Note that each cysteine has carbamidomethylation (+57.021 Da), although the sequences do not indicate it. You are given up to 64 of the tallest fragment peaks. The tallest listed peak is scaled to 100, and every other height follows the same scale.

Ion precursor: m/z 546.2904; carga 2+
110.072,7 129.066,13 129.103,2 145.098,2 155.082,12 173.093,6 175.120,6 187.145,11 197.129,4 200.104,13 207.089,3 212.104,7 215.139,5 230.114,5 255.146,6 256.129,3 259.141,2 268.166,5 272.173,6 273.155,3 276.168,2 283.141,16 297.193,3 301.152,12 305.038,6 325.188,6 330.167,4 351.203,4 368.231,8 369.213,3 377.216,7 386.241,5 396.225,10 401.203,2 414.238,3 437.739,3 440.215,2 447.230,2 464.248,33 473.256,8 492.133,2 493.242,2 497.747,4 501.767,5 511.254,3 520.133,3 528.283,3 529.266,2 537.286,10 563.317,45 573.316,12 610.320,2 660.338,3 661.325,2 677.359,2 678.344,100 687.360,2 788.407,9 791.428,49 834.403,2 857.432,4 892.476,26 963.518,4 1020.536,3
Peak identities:
- y1 +R, 175.120
- y2 +T, 276.168
- y3 +T, 377.216
- y4 +S, 464.248
- y5 +V, 563.317
- y6 +N[Deamidated], 678.344
- y7 +L, 791.428
- y8 +T, 892.476
- y9 +A, 963.518
- y10 +G, 1020.536
- b2 +AG, 129.066
- b3 +A, 200.104
- b4 +T, 301.152
- b5 +L, 414.238
- b6 +N[Deamidated], 529.266
- y2-NH3, 259.141
- y5-H2O++, 273.155
- y6-H2O, 660.338
- y8-H2O++, 437.739
- y9-H2O++, 473.256
- y10-H2O++, 501.767
- b4-H2O, 283.141
- b5-H2O, 396.225
- b6-H2O, 511.254
- b7-H2O, 610.320
- a5, 386.241
- precursor-H2O++, 537.286
- int(AT-CO), 145.098
- int(AT-H2O), 155.082
- int(AT), 173.093
- int(TL-CO), 187.145
- int(TL-H2O), 197.129
- int(GAT-H2O), 212.104
- int(TL), 215.139
- int(GAT), 230.114
- int(TLN[Deamidated]), 330.167
- int(ATLN[Deamidated]), 401.203
Match: AGATLN[Deamidated]VSTTR (high)
Calculated monoisotopic mass: 1090.5619 Da
Explained intensity: 80%
Protein: Ankyrin repeat domain-containing protein 10 (ANKRD10, Q9NXR5)
Organism: Homo sapiens
Observed mass: 1090.566 Da
Residues the ladder does not order: none

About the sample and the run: Sample organism: Homo sapiens. The proteins underwent trypsin digestion. Fragmented by HCD.